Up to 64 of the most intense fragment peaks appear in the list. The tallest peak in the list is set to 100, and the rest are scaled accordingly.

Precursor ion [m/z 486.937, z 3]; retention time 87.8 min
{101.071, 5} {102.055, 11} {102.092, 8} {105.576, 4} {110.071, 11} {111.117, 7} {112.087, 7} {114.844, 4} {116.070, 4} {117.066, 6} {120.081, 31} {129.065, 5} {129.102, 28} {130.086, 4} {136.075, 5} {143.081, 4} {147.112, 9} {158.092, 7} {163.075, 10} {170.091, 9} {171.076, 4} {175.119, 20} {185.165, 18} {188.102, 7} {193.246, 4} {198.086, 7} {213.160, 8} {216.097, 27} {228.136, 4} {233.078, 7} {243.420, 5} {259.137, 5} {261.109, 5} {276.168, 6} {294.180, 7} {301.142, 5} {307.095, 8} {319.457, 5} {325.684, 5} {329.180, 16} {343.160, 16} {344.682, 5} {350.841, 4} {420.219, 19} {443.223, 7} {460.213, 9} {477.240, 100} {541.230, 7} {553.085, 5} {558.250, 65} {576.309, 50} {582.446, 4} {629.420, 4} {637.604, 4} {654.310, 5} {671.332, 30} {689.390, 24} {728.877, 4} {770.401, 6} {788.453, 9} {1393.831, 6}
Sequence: [+57.0215]-SAINDIVLVGGSTR
ID confidence: 75%
Interpreted peaks: 112.087 -> imm R-NH3, 117.066 -> a1, 158.092 -> y1-NH3, 175.119 -> y1, 185.165 -> IV-CO internal, 188.102 -> a2, 198.086 -> b2-H2O, 213.160 -> IV internal, 216.097 -> b2, 228.136 -> IN internal, 259.137 -> y2-NH3, 276.168 -> y2, 329.180 -> b3, 343.160 -> IND internal, 420.219 -> y4, 443.223 -> b4, 460.213 -> y5-NH3, 477.240 -> y5, 541.230 -> b5-NH3, 558.250 -> b5, 576.309 -> y6, 654.310 -> b6-NH3, 671.332 -> b6, 689.390 -> y7, 770.401 -> b7, 788.453 -> y8

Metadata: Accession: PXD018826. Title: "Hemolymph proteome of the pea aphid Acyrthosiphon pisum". The sample derives from Acyrthosiphon pisum. The study asks whether facultative bacterial symbionts of the pea aphid affect phenoloxidase, a key innate immune enzyme, in hemolymph under normal and stressed conditions. For the proteomics part, cell-free hemolymph pooled from adults of one aphid clone was separated on 2D gels and major spots were identified by LC-MS/MS. Proteolysis was carried out with trypsin. Source instrument: Q Exactive.